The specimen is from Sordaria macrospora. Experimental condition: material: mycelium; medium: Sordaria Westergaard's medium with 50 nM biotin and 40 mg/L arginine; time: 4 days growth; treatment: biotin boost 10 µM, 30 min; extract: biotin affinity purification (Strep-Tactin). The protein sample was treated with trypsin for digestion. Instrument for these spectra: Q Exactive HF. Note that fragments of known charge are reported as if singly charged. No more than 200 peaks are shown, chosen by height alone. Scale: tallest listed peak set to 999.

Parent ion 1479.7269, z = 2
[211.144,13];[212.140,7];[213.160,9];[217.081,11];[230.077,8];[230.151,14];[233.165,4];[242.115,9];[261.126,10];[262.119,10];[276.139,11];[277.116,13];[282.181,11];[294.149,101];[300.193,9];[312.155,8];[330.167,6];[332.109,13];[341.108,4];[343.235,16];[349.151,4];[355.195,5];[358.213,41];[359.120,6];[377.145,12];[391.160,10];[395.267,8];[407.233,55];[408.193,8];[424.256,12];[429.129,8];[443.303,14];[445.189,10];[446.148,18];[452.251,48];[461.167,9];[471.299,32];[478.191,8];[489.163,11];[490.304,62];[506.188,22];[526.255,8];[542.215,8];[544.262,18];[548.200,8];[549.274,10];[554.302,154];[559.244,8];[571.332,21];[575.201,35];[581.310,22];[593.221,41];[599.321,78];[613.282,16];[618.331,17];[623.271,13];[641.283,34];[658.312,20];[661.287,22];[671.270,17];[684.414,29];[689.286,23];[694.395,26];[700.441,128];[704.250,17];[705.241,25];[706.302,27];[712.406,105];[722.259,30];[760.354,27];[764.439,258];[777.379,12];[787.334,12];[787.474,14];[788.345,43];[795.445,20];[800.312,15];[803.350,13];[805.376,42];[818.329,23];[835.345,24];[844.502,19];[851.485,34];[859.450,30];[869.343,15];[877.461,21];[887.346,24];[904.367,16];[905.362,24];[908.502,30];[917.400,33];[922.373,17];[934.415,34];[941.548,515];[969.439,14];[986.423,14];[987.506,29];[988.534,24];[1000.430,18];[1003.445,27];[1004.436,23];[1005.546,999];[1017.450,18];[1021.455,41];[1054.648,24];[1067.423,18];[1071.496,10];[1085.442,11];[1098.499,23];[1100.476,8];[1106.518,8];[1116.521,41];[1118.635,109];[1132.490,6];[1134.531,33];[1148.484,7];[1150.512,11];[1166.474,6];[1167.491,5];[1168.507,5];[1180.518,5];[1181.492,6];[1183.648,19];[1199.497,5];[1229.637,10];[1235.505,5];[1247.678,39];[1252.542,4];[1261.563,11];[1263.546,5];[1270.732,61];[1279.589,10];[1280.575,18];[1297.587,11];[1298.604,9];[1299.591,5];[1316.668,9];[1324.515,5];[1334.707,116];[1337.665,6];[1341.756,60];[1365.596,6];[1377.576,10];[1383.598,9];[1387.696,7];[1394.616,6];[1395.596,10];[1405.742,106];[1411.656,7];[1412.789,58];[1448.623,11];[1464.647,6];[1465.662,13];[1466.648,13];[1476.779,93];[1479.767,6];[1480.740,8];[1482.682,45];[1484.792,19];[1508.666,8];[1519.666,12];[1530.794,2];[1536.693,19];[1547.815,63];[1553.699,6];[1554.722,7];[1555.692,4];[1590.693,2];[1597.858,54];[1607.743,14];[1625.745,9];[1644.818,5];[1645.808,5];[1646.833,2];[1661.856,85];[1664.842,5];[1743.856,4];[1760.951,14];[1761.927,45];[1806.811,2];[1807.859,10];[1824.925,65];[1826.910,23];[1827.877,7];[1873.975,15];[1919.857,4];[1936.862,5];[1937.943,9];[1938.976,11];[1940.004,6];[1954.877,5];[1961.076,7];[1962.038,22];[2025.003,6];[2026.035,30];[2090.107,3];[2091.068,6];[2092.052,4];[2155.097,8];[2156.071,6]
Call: VLSEDNFESLYNAAASEIPGSPIFIM(+15.99)K
Reliability: very strong, 99%
Molecular formula: C133H204N30O44S; Precursor error: +0.8 ppm; Matched intensity: 69%; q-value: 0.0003; Protein's organism: Sordaria macrospora; Measured neutral mass: 2957.439 Da
Identified fragments: internal IP at 211.144; b2 at 213.160; internal SE at 217.081; internal DN at 230.077; y2-64 at 230.151; internal PGS at 242.115; internal IM(+15.99) at 261.126; internal NF at 262.119; y2-18 at 276.139; b3-18 at 282.181; y2 at 294.149; b3 at 300.193; internal LSE-18 at 312.155; internal LSE at 330.167; internal SED at 332.109; internal EDN-18 at 341.108; y3-64 at 343.235; internal YNA at 349.151; internal PIF at 358.213; internal EDN at 359.120; internal DNF at 377.145; internal NFE at 391.160; y3 at 407.233; internal FIM(+15.99) at 408.193; internal PGSPI at 452.251; internal PIFI at 471.299; internal NFES at 478.191; y4-64 at 490.304; internal EDNF at 506.188; b5-18 at 526.255; b5 at 544.262; y4 at 554.302; internal PGSPIF at 599.321; internal PIFIM(+15.99) at 618.331; b6-17 at 641.283; b6 at 658.312; y6-64 at 700.441; y6 at 764.439; a7 at 777.379; y7-64 at 787.474; b7-17 at 788.345; b7 at 805.376; y8 at 908.502; b8-17 at 917.400; b8 at 934.415; y9-64 at 941.548; b9-18 at 1003.445; y9 at 1005.546; b9 at 1021.455; b10-18 at 1116.521; y10 at 1118.635; b10 at 1134.531; y11 at 1247.678; b11-18 at 1279.589; b11-17 at 1280.575; b11 at 1297.587; y12 at 1334.707; b12-17 at 1394.616; y13 at 1405.742; b12 at 1411.656; y14-64 at 1412.789; b13-17 at 1465.662; y14 at 1476.779; b13 at 1482.682; y15-17 at 1530.794; b14-17 at 1536.693; y15 at 1547.815; b14 at 1553.699; y16-64 at 1597.858; b15-17 at 1607.743; y16-17 at 1644.818; y16-17 M+1 at 1645.808; y16 at 1661.856; y17 at 1824.925